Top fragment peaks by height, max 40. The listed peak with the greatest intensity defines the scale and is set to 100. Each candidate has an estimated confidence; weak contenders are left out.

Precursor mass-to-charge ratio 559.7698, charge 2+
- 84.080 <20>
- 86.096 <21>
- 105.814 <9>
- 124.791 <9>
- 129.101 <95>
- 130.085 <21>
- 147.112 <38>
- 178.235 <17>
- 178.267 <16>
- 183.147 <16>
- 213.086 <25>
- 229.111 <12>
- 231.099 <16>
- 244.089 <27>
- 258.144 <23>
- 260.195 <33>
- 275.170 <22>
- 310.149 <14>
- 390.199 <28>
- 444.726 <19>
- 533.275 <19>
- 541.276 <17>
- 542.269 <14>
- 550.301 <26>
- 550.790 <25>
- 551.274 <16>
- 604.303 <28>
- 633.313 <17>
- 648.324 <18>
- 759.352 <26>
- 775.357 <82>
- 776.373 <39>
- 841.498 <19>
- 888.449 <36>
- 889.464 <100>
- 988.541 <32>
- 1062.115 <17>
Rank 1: ETLGNDVDQK
How sure: 0.99
Alternatives: none
Formula: C45H75N13O20
Monoisotopic mass: 1117.5251 Da
Error: -0.1 ppm
Bond coverage: 6 of 9
Order taken from the database: E1-T2, G4-N5, D6-V7
Interpreted peaks:
84.080 imm(K-NH3)
86.096 imm(L/I)
129.101 y(1)-H2O
130.085 y(1)-NH3
147.112 y(1)
213.086 b(2)-H2O
231.099 b(2)
258.144 y(2)-NH3
275.170 y(2)
390.199 y(3)
444.726 y(8)^2
604.303 y(5)
775.357 y(7)
888.449 y(8)

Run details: The sample: organism: Saccharomyces cerevisiae. Digestion: trypsin. Fragmentation method: HCD.